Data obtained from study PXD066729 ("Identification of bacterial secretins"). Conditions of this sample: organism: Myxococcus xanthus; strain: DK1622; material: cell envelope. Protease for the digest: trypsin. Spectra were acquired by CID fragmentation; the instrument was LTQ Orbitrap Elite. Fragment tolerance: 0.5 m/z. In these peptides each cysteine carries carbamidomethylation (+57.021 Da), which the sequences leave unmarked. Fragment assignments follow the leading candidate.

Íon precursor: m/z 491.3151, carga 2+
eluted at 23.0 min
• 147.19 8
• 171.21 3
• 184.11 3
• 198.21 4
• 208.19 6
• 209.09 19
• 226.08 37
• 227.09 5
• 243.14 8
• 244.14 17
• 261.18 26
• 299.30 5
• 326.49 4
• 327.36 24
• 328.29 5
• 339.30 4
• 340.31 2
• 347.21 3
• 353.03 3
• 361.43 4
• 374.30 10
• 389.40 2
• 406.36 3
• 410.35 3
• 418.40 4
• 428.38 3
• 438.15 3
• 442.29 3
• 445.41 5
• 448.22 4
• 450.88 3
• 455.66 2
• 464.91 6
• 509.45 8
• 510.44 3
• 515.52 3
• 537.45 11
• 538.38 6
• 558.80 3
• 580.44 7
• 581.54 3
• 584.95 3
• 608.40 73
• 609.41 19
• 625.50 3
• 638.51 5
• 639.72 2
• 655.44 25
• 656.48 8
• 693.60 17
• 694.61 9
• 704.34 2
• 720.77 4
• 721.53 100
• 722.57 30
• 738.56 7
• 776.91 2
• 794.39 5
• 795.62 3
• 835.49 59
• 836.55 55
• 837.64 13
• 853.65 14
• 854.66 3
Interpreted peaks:
147.19: y1 +K
261.18: y2 +N
374.30: y3 +L
445.41: y4 +A
655.44: y6 +PL
171.21: b2 +AV
327.36: b3 +R
537.45: b5 +PL
608.40: b6 +A
721.53: b7 +L
835.49: b8 +N
243.14: y2-18
244.14: y2-17
428.38: y4-17
638.51: y6-17
299.30: a3
509.45: a5
580.44: a6
609.41: b6 isotope
656.48: y6 isotope
722.57: b7 isotope
Call: AVRPLALNK - firm, 99%
Monoisotopic mass: 980.6131 Da
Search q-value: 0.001
Measured neutral mass: 980.616 Da
Stretches of unproven order: A1-V2, P4-L5